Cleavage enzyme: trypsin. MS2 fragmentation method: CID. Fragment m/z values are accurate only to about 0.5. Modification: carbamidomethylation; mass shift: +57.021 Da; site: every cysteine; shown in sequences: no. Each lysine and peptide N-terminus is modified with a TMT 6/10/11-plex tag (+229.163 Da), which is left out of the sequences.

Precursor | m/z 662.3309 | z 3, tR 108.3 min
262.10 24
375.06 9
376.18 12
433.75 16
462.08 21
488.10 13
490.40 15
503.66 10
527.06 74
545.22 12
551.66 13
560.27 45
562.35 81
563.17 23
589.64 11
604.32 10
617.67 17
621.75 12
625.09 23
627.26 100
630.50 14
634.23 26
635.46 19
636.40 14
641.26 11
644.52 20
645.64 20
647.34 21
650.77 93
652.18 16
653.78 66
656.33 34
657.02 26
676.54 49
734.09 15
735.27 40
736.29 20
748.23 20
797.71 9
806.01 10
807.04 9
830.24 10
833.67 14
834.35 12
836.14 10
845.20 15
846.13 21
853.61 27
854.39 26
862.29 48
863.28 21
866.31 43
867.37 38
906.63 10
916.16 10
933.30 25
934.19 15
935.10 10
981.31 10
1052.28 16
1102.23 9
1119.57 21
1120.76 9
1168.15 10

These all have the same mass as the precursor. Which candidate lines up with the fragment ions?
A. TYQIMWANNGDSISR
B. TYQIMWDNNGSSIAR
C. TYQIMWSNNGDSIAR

A

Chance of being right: 99%
Peak identities:
- b(7)++, 562.35
- b(9)++, 676.54
- y(8)+ or b(13)++, 862.29
- y(10)++, 560.27
- b(5)+, 866.31
- b(4)+, 735.27
- p-H2O+++, 656.33
- y(6)+, 634.23
- y(9)+, 933.30
- y(2)+, 262.10
- y(4)+, 462.08
- y(7)+, 748.23
- b(4)+ iso1, 736.29
- y(9)+ iso1, 934.19
- b(12)++, 806.01
- y(3)+ or y(7)++, 375.06